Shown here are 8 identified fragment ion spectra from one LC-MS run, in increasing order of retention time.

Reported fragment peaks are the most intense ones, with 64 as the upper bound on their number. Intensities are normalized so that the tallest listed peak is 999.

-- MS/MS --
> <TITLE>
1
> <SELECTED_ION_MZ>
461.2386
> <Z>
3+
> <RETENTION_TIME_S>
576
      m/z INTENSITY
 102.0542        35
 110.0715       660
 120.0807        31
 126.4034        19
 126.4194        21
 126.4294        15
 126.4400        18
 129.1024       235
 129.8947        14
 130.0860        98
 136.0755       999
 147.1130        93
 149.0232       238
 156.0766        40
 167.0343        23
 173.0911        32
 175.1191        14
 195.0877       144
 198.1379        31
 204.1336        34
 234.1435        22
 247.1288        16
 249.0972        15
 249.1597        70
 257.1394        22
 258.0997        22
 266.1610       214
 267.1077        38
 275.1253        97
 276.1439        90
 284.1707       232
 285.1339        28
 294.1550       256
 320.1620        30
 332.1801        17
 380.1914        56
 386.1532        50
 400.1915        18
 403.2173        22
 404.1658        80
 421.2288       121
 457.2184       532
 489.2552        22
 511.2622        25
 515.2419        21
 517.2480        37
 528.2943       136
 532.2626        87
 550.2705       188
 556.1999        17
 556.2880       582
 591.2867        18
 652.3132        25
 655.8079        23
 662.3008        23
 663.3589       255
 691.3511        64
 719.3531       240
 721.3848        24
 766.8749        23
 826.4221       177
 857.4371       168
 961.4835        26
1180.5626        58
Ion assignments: y1 147.1130, y2 284.1707, y3 421.2288, y4 550.2705, y5 663.3589, y5++ 332.1801, y6 826.4221, b2 195.0877, b3 294.1550, b4 457.2184, b5 556.2880, b6 719.3531, b8 961.4835, y1-H2O 129.1024, y1-NH3 130.0860, y3-H2O 403.2173, y4-H2O 532.2626, b3-H2O 276.1439, a3 266.1610, a5 528.2943, precursor++ 691.3511, HH-CO internal 247.1288, EH-H2O internal 249.0972, EH internal 267.1077, HH internal 275.1253, GVY internal 320.1620, IEH internal 380.1914, EHH internal 404.1658, IEHH internal 517.2480, imm. E 102.0542, imm. H 110.0715, imm. Y 136.0755
Candidate: HGVYVYIEHHK
Estimated confidence: 99%
Calculated mass: 1380.6939 Da | Bond coverage: 9 of 10 | From protein: Gfo/Idh/MocA-like oxidoreductase N-terminal domain-containing protein (SMACR_06595, A0A8S8ZXE7) | Protein positions: 155-165

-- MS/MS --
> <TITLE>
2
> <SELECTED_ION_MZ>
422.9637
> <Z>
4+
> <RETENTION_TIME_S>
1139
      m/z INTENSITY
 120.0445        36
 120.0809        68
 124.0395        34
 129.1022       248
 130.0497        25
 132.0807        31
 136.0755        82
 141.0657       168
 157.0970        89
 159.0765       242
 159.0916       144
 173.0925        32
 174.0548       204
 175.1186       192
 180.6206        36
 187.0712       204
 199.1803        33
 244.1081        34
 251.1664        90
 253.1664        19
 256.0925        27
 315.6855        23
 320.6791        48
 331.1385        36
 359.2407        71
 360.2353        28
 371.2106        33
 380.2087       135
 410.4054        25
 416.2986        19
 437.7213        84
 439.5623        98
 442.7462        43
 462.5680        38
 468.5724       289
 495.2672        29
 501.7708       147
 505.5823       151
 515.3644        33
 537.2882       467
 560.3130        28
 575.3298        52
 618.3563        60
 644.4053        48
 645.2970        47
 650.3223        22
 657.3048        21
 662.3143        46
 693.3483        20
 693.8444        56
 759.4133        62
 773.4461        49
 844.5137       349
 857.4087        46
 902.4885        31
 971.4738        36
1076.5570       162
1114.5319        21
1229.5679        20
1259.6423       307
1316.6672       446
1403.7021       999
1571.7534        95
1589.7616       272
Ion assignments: y1 175.1186, y4++ 251.1664, y5++ 315.6855, y6 759.4133, y6++ 380.2087, y7++ 437.7213, y8++ 501.7708, y9++ 537.2882, y10 1259.6423, y11 1316.6672, y11+++ 439.5623, y12 1403.7021, y12+++ 468.5724, y14 1589.7616, b2 157.0970, b14+++ 505.5823, y3-NH3 371.2106, y7-NH3 857.4087, y11-NH3++ 650.3223, y12-H2O++ 693.3483, y12-NH3++ 693.8444, y14-H2O 1571.7534, a2 129.1022, GE-CO internal 159.0765, GE internal 187.0712, GW internal 244.1081, SGW internal 331.1385, imm. W 159.0916
Candidate: VGESGWAKDEELGRR
Estimated confidence: 99%
Calculated mass: 1687.8278 Da | Bond coverage: 12 of 14 | From protein: Uncharacterized protein (SMACR_07498, A0A8S8ZW88) | Protein positions: 332-346

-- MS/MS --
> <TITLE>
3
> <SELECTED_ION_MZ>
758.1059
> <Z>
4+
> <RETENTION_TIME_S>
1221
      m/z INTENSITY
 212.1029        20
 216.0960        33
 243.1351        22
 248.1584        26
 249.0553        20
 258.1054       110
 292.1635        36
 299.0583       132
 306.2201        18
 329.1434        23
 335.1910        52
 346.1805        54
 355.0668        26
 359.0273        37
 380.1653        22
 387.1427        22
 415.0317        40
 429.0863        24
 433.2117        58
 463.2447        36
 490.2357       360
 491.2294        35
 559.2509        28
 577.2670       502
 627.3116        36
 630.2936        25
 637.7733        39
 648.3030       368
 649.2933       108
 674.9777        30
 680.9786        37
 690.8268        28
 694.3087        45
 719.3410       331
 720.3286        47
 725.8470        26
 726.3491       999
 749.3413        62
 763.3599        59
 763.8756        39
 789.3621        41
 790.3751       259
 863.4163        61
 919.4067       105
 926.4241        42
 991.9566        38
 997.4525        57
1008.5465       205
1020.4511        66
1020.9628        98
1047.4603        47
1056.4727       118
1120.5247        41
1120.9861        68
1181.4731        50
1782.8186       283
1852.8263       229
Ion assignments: y4 346.1805, y5 433.2117, y6 490.2357, y7 577.2670, y8 648.3030, y9 719.3410, y10 790.3751, y11 919.4067, y13 1047.4603, b3 258.1054, b15++ 763.3599, b17++ 863.4163, b18 1782.8186, b20++ 991.9566, b23++ 1120.5247, y7-H2O 559.2509, y8-H2O 630.2936, b14-NH3++ 690.8268, ASG internal 216.0960, QAE internal 329.1434
Candidate: EAGKKPVAGEEAETQAEGAEGAEAAASGSGGGR
Estimated confidence: 90%
Calculated mass: 3028.3970 Da | Bond coverage: 13 of 32 | From protein: Mitochondrial import inner membrane translocase subunit TIM50 (SMACR_00507, A0A8S9A2R7) | Protein positions: 121-153

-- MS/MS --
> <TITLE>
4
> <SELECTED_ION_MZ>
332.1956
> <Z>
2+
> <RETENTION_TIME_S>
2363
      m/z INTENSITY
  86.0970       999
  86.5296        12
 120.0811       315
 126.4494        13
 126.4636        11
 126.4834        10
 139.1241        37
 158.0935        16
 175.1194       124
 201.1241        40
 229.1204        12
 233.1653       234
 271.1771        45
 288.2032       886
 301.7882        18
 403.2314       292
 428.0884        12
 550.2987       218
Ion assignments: y5 403.2314, y6 550.2987, a2 233.1653, imm. L/I 86.0970, imm. F 120.0811
Candidate: IFGAAGK
Estimated confidence: 85%
Calculated mass: 662.3752 Da | Bond coverage: 2 of 6 | From protein: WW domain-containing protein (SMACR_02378, A0A8S8ZMV2) | Protein positions: 163-169

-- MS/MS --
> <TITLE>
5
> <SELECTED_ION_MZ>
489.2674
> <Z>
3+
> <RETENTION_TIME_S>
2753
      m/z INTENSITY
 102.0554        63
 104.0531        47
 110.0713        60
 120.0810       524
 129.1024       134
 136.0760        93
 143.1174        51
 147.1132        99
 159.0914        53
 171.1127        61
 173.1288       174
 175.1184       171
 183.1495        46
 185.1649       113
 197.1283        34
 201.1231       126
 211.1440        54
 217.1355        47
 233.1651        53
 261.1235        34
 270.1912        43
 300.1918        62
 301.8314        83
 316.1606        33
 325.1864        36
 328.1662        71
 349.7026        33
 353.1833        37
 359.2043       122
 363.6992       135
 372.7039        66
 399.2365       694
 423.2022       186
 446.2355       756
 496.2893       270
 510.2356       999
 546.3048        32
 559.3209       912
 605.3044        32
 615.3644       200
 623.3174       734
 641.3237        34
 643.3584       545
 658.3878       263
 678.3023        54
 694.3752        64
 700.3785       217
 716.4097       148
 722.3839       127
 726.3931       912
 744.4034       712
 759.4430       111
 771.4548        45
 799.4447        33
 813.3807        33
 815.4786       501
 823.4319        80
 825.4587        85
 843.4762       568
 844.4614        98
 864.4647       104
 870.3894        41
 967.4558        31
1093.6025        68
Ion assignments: y1 175.1184, y3 423.2022, y4 510.2356, y5 623.3174, y6 722.3839, y7 823.4319, b2 270.1912, b3 399.2365, b4 496.2893, b5 643.3584, b6 744.4034, b6++ 372.7039, b7 843.4762, y3-CH4SO 359.2043, y4-CH4SO 446.2355, y5-CH4SO 559.3209, y5-H2O 605.3044, y6-CH4SO 658.3878, y6-NH3++ 353.1833, b6-H2O 726.3931, b6-H2O++ 363.6992, b7-H2O 825.4587, a5 615.3644, a6 716.4097, a7 815.4786, TV-CO internal 173.1288, TV internal 201.1231, VIS internal 300.1918, imm. E 102.0554, imm. M 104.0531, imm. F 120.0810
Candidate: RLEPFTVISTM(ox)R
Estimated confidence: 99%
Calculated mass: 1464.7759 Da | Bond coverage: 9 of 11 | From protein: D-3-phosphoglycerate dehydrogenase (SMACR_01573, A0A8S9A2F5) | Protein positions: 79-90

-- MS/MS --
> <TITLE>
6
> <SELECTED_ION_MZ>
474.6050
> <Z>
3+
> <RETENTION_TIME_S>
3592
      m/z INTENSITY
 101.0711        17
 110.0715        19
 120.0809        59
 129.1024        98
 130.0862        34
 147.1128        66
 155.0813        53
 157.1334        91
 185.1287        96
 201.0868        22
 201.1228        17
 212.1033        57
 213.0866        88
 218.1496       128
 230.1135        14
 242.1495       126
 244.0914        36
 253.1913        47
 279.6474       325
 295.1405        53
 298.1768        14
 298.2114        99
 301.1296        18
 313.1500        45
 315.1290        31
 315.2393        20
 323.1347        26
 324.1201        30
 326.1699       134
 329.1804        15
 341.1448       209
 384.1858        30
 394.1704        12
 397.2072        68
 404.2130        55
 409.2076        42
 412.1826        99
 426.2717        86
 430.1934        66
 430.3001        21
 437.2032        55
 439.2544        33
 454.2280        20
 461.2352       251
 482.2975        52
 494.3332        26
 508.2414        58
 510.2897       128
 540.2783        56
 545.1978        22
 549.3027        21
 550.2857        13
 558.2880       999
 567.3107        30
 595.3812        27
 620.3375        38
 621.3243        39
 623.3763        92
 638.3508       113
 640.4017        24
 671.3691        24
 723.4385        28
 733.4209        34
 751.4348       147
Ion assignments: y1 147.1128, y2 218.1496, y4 404.2130, y5 461.2352, y6 558.2880, y6++ 279.6474, y7 671.3691, b2 185.1287, b3 298.2114, b4 426.2717, b6 638.3508, b7 751.4348, y1-H2O 129.1024, y1-NH3 130.0862, y2-NH3 201.1228, y3-H2O 329.1804, y6-H2O 540.2783, b6-H2O 620.3375, b6-NH3 621.3243, b7-H2O 733.4209, a2 157.1334, a7 723.4385, PG internal 155.0813, EA internal 201.0868, PGG internal 212.1033, PD internal 213.0866, IQ internal 242.1495, GGE internal 244.0914, GGEA internal 315.1290, PDL internal 326.1699, QPD internal 341.1448, PGGEA internal 412.1826, PDLL internal 439.2544, IQPD internal 454.2280, imm. Q 101.0711
Candidate: ALIQPDLLPGGEAK
Estimated confidence: 99%
Calculated mass: 1420.7926 Da | Bond coverage: 10 of 13 | From protein: FAD/NAD(P)-binding domain-containing protein (SMACR_08620, A0A8S8ZHC3) | Protein positions: 108-121

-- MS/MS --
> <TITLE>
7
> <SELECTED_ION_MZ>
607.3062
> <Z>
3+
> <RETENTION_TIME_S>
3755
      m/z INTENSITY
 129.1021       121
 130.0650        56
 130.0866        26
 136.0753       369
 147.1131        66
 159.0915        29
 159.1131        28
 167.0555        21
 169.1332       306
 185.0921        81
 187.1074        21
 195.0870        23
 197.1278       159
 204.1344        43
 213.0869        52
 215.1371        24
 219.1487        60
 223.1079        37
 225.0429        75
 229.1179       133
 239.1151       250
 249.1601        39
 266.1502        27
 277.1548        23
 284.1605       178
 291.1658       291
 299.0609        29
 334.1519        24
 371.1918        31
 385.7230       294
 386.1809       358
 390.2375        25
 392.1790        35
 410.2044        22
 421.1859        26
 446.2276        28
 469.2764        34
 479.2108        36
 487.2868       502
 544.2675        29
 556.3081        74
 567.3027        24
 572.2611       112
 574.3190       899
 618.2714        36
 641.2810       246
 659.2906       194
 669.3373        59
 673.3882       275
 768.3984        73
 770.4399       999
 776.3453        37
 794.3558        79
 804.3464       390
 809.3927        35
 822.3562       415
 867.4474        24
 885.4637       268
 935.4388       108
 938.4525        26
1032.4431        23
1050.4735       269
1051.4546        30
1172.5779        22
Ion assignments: y1 147.1131, y2 204.1344, y3 291.1658, y4 390.2375, y5 487.2868, y6 574.3190, y7 673.3882, y8 770.4399, y8++ 385.7230, y9 885.4637, b2 239.1151, b3 386.1809, b4 572.2611, b5 659.2906, b6 822.3562, b7 935.4388, b8 1050.4735, y1-H2O 129.1021, y1-NH3 130.0866, y2-NH3 187.1074, y5-H2O 469.2764, y6-H2O 556.3081, y9-H2O 867.4474, b5-H2O 641.2810, b6-H2O 804.3464, a4 544.2675, a6 794.3558, PV-CO internal 169.1332, SP internal 185.0921, PV internal 197.1278, DP internal 213.0869, LD internal 229.1179, YL-CO internal 249.1601, PVS-H2O internal 266.1502, YL internal 277.1548, PVS internal 284.1605, FW internal 334.1519, SPVS internal 371.1918, YLD internal 392.1790, FWS internal 421.1859, SYLD internal 479.2108, imm. Y 136.0753, imm. W 159.0915
Candidate: THFWSYLDPVSPVSGK
Estimated confidence: 99%
Calculated mass: 1818.8941 Da | Bond coverage: 14 of 15 | From protein: Uncharacterized protein (SMACR_03236, A0A8S9A1E8) | Protein positions: 165-180

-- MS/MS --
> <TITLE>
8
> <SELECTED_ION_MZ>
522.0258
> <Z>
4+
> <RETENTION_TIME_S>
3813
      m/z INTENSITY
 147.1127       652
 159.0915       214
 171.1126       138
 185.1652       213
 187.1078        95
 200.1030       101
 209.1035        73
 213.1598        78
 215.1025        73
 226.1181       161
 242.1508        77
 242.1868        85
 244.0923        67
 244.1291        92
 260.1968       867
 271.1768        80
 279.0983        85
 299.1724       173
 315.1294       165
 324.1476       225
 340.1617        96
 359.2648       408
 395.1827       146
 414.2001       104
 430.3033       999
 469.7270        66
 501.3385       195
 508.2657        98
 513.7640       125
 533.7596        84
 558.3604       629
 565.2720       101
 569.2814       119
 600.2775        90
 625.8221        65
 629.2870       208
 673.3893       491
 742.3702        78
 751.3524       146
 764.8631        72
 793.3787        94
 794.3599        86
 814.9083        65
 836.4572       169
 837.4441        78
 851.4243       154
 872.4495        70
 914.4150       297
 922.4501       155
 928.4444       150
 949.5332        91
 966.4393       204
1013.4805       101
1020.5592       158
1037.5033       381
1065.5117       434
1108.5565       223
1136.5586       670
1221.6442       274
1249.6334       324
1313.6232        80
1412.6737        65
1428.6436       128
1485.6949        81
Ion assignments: y1 147.1127, y2 260.1968, y3 359.2648, y4 430.3033, y5 501.3385, y6 558.3604, y7 673.3893, y8 836.4572, y9 949.5332, y10 1020.5592, b2 215.1025, b6 629.2870, b7 742.3702, b8 928.4444, b9 1065.5117, b10 1136.5586, b11 1249.6334, y2-H2O 242.1868, a2 187.1078, a10 1108.5565, a11 1221.6442, AV internal 171.1126, VI-CO internal 185.1652, GAA internal 200.1030, HA internal 209.1035, VI internal 213.1598, AAV internal 242.1508, DGA internal 244.0923, DK internal 244.1291, YD internal 279.0983, GAAV internal 299.1724, DGAA internal 315.1294, WH internal 324.1476, WHA internal 395.1827, IWHA internal 508.2657, imm. W 159.0915
Candidate: VDKDGNIWHALYDGAAVIK
Estimated confidence: 99%
Calculated mass: 2084.0691 Da | Bond coverage: 14 of 18 | From protein: SMP-30/Gluconolactonase/LRE-like region domain-containing protein (SMACR_06488, A0A8S8ZM65) | Protein positions: 218-236

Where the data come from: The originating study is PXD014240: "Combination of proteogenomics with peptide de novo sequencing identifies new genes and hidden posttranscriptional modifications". In terms of species, the sample is from Sordaria macrospora. Recorded for this sample: strain: R19027 (wild type); genotype: wild type; genome: PRJNA391581; material: mycelium; time: 7 days; medium: BMM liquid medium; method: trypsin digestion, pH 8. The protease here was trypsin.